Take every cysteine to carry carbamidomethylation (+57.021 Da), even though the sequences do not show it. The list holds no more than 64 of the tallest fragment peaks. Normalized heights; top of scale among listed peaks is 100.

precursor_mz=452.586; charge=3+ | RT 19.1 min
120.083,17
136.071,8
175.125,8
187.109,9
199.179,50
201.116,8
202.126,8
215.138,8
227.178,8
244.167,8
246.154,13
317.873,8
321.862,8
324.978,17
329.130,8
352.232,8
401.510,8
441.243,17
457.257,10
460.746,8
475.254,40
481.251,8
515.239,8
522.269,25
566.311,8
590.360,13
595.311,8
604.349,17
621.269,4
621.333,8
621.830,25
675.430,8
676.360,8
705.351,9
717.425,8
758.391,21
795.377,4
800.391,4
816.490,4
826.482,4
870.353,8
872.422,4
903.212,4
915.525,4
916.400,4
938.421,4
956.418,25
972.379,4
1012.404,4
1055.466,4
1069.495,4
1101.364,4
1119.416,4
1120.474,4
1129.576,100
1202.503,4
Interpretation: IIGSINHVFEAR [very strong]
Modified residues: none | Molecular formula: C61H98N18O17 | Monoisotopic mass: 1354.7357 Da | Share of listed intensity explained: 41% | Bond coverage: 7 of 11 | Measured neutral mass: 1354.736 Da | Residues whose order the peaks leave open: G3-I5, F9-E10, A11-R12
Interpreted peaks:
120.083,17 [immonium F]
136.071,8 [unknown]
175.125,8 [unknown]
187.109,9 [unknown]
199.179,50 [a2]
201.116,8 [unknown]
202.126,8 [unknown]
215.138,8 [unknown]
227.178,8 [b2]
244.167,8 [unknown]
246.154,13 [y2]
317.873,8 [unknown]
321.862,8 [unknown]
324.978,17 [unknown]
329.130,8 [unknown]
352.232,8 [unknown]
401.510,8 [unknown]
441.243,17 [unknown]
457.257,10 [unknown]
460.746,8 [unknown]
475.254,40 [unknown]
481.251,8 [unknown]
515.239,8 [unknown]
522.269,25 [y4]
566.311,8 [unknown]
590.360,13 [unknown]
595.311,8 [unknown]
604.349,17 [unknown]
621.269,4 [unknown]
621.333,8 [y5]
621.830,25 [y11++]
675.430,8 [unknown]
676.360,8 [unknown]
705.351,9 [unknown]
717.425,8 [unknown]
758.391,21 [y6]
795.377,4 [unknown]
800.391,4 [unknown]
816.490,4 [unknown]
826.482,4 [unknown]
870.353,8 [unknown]
872.422,4 [y7]
903.212,4 [unknown]
915.525,4 [unknown]
916.400,4 [unknown]
938.421,4 [unknown]
956.418,25 [unknown]
972.379,4 [unknown]
1012.404,4 [unknown]
1055.466,4 [unknown]
1069.495,4 [unknown]
1101.364,4 [unknown]
1119.416,4 [unknown]
1120.474,4 [unknown]
1129.576,100 [y10]
1202.503,4 [unknown]

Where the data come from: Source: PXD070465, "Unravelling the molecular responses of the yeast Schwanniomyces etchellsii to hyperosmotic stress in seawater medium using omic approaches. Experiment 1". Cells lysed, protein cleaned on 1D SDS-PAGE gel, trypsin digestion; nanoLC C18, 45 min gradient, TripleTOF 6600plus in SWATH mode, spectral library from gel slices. The sample: organism: Schwanniomyces etchellsii; strain: CECT 11406; material: yeast cells. For digestion, trypsin was used. Measured on TripleTOF 6600+.